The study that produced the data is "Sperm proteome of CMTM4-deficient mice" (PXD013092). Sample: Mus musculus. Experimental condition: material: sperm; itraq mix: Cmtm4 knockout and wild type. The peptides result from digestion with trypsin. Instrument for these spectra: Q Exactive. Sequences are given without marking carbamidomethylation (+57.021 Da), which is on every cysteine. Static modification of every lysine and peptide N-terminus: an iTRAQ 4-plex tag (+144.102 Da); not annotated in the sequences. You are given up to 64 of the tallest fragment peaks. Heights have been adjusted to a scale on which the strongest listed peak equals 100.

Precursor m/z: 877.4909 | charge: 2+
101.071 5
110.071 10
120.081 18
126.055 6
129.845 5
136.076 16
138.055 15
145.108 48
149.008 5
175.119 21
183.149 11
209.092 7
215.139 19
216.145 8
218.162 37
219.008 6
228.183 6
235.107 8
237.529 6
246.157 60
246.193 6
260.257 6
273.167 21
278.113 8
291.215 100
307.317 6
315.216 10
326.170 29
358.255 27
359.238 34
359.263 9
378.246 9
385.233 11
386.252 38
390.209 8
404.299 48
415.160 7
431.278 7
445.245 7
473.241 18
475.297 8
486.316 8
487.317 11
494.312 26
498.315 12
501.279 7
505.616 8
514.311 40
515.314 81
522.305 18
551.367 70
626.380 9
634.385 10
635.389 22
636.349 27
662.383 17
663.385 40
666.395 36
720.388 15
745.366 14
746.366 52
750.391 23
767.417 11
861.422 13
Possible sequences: {"TLYNNQPIDFLK": 0.99}
Mods: only the fixed ones | Chemical formula: C76[13C]6H128N18[15N]2O22 | Theoretical neutral mass: 1752.9654 Da | From protein: Bleomycin hydrolase (Blmh, Q8R016) | Protein positions: 298-309 | Measured neutral mass: 1752.967 Da | Residues whose order the peaks leave open: Q6-I8
Peaks accounted for: 101.071 [immonium Q] | 120.081 [immonium F] | 136.076 [immonium Y] | 145.108 [whole tag] | 218.162 [a1] | 246.157 [b1] | 278.113 [int YN] | 291.215 [y1] | 326.170 [int PID] | 359.238 [b2] | 404.299 [y2] | 473.241 [int PIDF] | 494.312 [a3] | 522.305 [b3] | 551.367 [y3] | 636.349 [b4] | 666.395 [y4] | 750.391 [b5] | 861.422 [b6-NH3]